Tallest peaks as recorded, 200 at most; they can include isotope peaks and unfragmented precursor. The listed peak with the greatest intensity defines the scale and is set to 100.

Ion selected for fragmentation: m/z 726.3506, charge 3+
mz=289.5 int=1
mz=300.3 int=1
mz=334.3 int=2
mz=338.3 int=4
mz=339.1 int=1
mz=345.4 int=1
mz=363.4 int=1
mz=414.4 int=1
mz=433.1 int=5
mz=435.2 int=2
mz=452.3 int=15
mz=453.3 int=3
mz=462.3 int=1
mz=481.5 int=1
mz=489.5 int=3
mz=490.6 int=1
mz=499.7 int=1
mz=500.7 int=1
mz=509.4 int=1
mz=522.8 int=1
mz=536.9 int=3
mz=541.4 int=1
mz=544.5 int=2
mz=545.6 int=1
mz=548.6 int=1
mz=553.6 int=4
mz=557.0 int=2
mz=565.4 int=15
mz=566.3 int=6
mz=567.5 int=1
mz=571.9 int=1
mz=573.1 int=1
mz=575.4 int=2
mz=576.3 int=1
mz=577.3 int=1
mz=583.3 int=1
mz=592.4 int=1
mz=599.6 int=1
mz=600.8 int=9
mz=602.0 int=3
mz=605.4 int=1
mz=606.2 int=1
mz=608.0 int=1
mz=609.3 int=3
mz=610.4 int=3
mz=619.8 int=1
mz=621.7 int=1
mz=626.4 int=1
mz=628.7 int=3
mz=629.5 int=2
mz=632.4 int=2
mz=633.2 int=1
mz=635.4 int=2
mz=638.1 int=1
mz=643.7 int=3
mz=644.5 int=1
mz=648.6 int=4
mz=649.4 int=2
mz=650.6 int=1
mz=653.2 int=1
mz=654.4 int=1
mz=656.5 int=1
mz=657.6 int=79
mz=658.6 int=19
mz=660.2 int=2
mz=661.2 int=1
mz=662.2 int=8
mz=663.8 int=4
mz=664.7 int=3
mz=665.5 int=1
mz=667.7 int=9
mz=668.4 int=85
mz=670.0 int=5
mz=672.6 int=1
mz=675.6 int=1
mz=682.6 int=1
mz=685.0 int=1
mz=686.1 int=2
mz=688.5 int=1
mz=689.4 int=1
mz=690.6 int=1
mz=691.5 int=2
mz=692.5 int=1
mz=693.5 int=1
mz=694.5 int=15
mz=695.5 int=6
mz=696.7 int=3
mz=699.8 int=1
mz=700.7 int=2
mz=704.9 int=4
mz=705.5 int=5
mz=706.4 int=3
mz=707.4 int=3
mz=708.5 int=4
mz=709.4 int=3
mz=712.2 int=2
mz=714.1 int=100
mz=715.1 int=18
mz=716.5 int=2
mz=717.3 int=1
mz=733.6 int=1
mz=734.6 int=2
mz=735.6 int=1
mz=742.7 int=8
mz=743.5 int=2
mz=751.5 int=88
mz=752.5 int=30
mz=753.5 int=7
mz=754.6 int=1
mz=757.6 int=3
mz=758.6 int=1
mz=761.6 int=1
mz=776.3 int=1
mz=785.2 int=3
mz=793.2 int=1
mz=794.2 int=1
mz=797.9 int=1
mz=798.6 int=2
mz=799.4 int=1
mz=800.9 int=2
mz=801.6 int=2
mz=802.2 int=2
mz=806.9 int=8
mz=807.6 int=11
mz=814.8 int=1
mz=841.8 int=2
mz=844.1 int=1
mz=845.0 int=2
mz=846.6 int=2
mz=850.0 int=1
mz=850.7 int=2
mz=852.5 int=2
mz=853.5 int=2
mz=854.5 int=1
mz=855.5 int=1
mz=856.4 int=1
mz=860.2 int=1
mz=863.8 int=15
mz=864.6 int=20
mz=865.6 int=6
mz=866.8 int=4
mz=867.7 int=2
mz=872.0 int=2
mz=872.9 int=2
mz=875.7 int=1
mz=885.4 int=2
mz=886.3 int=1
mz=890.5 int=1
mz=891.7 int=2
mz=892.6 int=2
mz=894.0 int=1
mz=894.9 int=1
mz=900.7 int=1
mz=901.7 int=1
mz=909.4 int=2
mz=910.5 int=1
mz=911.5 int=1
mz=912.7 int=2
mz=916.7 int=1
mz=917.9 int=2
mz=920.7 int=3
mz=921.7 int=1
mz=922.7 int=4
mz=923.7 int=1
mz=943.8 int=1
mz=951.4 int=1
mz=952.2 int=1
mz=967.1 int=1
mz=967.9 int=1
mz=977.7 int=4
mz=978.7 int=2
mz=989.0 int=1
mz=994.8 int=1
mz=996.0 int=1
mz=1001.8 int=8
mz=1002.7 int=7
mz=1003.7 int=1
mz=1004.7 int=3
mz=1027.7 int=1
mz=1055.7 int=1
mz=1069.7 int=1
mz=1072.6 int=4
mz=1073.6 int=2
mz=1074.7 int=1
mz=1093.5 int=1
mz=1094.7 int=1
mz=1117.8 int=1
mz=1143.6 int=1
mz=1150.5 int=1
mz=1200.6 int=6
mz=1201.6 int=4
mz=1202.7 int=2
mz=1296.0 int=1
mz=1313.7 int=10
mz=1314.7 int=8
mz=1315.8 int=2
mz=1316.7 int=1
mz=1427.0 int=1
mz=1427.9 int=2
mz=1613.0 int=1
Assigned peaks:
y2 338.3
y3 452.3
y4 565.4
y5 694.5
y6 751.5
y7 864.6
y8 977.7
y8²⁺ 489.5
y9²⁺ 553.6
y15²⁺ 922.7
b7 852.5
b9 1072.6
b9²⁺ 536.9
b10 1200.6
b10²⁺ 600.8
b11 1313.7
b11²⁺ 657.6
b12²⁺ 714.1
b14²⁺ 806.9
b15²⁺ 863.8
b17²⁺ 1001.8
y7-H2O 846.6
y3 M+1 453.3
y4 M+1 566.3
y5 M+1 695.5
y6 M+1 752.5
y7 M+1 865.6
y8 M+1 978.7
b9 M+1 1073.6
b10 M+1 1201.6
b11 M+1 1314.7
Ranking:
1) AVYTC[Carbamidomethyl]NE[Methyl]GYQLLGEINYR	85%
2) something unlisted	15%
PTMs: carbamidomethylation on C5 and methylation on E7
Molecular formula: C96H145N25O31S
Calculated mass: 2176.0259 Da
Intensity explained: 54%
Precursor neutral mass: 2176.030 Da
Order not shown by the fragments: A1-Y3, T4-E7, G8-Y9

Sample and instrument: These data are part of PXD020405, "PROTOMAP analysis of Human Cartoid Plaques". Origin (species): Homo sapiens. 100 µg protein extract separated on 10% SDS-PAGE; each lane cut into 22 bands, in-gel trypsin digestion; label-free LC-MS/MS on LTQ or LTQ Orbitrap Velos. Sample conditions: material: carotid atherosclerotic plaque tissue; clinical group: carotid atherosclerosis; method: SDS-PAGE in-gel tryptic digest, label-free LC-MS/MS; fraction: gel band 3. Proteolysis was carried out with trypsin. The method of fragmentation was CID. Fragment masses are of low resolution, good to about 0.5 m/z.